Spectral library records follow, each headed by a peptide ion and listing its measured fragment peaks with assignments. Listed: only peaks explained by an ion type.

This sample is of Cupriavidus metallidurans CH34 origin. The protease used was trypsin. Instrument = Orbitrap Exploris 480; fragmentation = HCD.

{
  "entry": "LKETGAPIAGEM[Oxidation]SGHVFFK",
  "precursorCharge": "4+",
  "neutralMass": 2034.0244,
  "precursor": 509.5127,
  "m_z": [968.466,921.501,677.375,613.287,600.335,577.768,545.769,484.735,479.237,441.249,349.197,294.182,288.119,270.108,258.110,226.118],
  "RelativeIntensity": [14,35,15,46,100,33,18,15,14,37,29,38,15,14,20,14],
  "label": ["y8","b10-NH3","y5","y11++","b6","y10++","y10-CH4SO++","y8++","y13+++","y3","b7++","y2","internal-ETG","internal-ETG-H2O","internal-AGE","internal-GAP"]
}
P(correct): 0.99

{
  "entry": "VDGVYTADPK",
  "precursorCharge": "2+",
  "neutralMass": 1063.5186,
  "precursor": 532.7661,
  "m_z": [965.456,947.450,850.429,793.411,694.340,676.324,451.182,435.186,430.230,421.206,371.192,359.192,343.198,341.183,320.160,288.119,272.124,265.117,263.138,254.114,247.107,244.165,244.132,237.123,235.144,226.155,215.102,187.107,173.056,157.097,147.113,136.075,130.086,129.102],
  "RelativeIntensity": [12,1,14,3,27,2,13,3,4,1,2,5,8,1,2,3,40,7,1,2,2,100,4,3,1,12,24,21,1,1,10,12,2,21],
  "label": ["y9","y9-H2O","y8","y7","y6","y6-H2O","internal-YTAD","internal-DGVY","y4","internal-GVYT","b4","y3","a4","y3-H2O","internal-GVY","internal-TAD","b3","internal-YT","internal-VY","b3-H2O","internal-YT-H2O","y2","a3","internal-YT-CO","internal-VY-CO","y2-H2O","b2","a2","internal-DG","internal-GV","y1","imm. Y","y1-NH3","y1-H2O"]
}
P(correct): 0.99

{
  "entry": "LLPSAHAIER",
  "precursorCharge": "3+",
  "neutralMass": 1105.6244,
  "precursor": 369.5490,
  "m_z": [783.401,696.371,625.348,488.282,440.737,392.207,340.175,313.174,199.180,175.119,158.093,157.109,129.114],
  "RelativeIntensity": [20,12,13,26,14,8,27,27,27,100,17,7,8],
  "label": ["y7","y6","y5","y4","y8++","y7++","y6-NH3++","y5++","a2","y1","y1-NH3","y1-H2O","imm. R"]
}
P(correct): 0.90
Other possibilities: LLPSAHAEIR (0.05)

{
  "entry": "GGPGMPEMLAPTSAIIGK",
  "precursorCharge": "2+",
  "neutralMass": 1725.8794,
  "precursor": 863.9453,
  "m_z": [1327.727,1101.628,970.598,857.510,786.473,588.374,542.261,430.302,400.164,357.178,317.218,286.138,272.162,269.124,241.129,204.134],
  "RelativeIntensity": [84,17,18,40,100,13,30,12,40,42,31,12,10,75,10,29],
  "label": ["y13","y11","y10","y9","y8","y6","internal-PEMLA","y4","b5","internal-APTS","y3","internal-PTS","internal-SAI","b4","a4","y2"]
}
P(correct): 0.99

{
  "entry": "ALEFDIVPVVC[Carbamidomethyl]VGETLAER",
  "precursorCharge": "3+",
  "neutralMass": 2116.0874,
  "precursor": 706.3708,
  "m_z": [1329.685,1133.565,1034.493,874.460,788.412,775.393,689.355,589.332,576.265,567.291,314.174,310.211,296.196,185.128,175.119,157.133],
  "RelativeIntensity": [22,34,35,36,15,100,15,22,16,11,12,13,14,21,40,45],
  "label": ["y12","y10","y9","y8","b7","y7","b6","y5","b5","y10++","b3","internal-IVP","internal-VPV","b2","y1","a2"]
}
P(correct): 0.99